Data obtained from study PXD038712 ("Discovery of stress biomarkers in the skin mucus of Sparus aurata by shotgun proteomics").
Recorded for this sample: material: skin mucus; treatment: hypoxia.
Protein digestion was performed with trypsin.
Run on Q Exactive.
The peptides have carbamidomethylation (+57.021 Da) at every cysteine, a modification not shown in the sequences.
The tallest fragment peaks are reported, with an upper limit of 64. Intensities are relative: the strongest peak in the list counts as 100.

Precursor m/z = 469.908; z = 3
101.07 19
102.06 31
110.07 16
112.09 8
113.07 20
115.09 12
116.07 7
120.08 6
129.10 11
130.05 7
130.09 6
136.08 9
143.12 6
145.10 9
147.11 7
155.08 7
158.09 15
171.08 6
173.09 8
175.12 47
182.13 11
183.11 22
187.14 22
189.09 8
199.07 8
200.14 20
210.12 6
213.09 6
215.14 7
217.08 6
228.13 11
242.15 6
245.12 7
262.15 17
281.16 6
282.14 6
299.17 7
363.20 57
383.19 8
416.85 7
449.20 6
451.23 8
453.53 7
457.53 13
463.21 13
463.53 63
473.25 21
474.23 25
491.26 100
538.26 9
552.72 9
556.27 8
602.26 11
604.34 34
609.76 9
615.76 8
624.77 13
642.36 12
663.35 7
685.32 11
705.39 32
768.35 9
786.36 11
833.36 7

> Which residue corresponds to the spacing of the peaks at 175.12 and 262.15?
Peak-to-peak difference 87.03; matches serine (S), residue mass 87.03.

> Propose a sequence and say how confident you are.
QVATSSETLQTSR [0.99]

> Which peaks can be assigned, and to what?
101.07	a1
102.06	imm E
112.09	imm R-17
145.10	internal AT-28
155.08	internal AT-18
158.09	y1-17
171.08	internal TS-18
173.09	internal AT
175.12	y1
187.14	internal TL-28
189.09	internal TS
199.07	internal SE-18
200.14	a2
210.12	b2-18
215.14	internal TL
217.08	internal SE
228.13	b2
242.15	internal LQ
245.12	y2-17
262.15	y2
281.16	b3-18
282.14	b3-17
299.17	b3
363.20	y3
383.19	b4-17
473.25	y4-18
474.23	y4-17
491.26	y4
556.27	b6-18
604.34	y5
685.32	b7-18
705.39	y6
786.36	b8-18

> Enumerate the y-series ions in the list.
y1, y2, y3, y4, y5 and y6.

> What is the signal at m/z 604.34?
Identity of m/z 604.34: y5 - the last 5 residues (LQTSR), charge 1+.

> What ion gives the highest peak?
The m/z 491.26 peak is y4, meaning the last 4 residues (QTSR), charge 1+.